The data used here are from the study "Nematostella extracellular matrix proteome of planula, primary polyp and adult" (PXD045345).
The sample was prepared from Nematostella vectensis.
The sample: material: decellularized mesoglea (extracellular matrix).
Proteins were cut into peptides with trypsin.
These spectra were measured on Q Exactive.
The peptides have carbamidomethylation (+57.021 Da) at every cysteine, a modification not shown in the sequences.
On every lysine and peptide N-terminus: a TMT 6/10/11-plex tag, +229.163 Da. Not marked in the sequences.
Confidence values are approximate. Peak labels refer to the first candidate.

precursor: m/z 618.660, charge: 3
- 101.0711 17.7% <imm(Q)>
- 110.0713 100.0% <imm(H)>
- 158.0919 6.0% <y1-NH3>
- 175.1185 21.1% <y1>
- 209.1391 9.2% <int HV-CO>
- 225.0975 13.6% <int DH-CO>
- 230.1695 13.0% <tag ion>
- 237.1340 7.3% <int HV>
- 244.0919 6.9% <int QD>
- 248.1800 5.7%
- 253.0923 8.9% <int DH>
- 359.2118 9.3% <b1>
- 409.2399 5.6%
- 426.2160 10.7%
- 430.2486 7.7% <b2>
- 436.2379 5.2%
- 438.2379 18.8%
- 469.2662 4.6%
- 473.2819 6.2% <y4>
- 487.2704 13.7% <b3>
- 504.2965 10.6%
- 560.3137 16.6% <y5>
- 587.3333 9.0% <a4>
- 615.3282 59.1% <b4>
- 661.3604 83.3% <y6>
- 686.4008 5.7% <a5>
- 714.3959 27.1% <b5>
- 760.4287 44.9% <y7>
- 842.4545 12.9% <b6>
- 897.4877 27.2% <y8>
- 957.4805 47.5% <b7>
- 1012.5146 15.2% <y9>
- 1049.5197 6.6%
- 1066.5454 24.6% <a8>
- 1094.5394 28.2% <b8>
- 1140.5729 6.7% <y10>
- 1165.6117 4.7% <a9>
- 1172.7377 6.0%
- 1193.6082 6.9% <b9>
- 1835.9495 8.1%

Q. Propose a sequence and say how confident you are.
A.
* EAGQVQDHVTSGQLR: near certain, 99%

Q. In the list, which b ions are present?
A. b1, b2, b3, b4, b5, b6, b7, b8 and b9.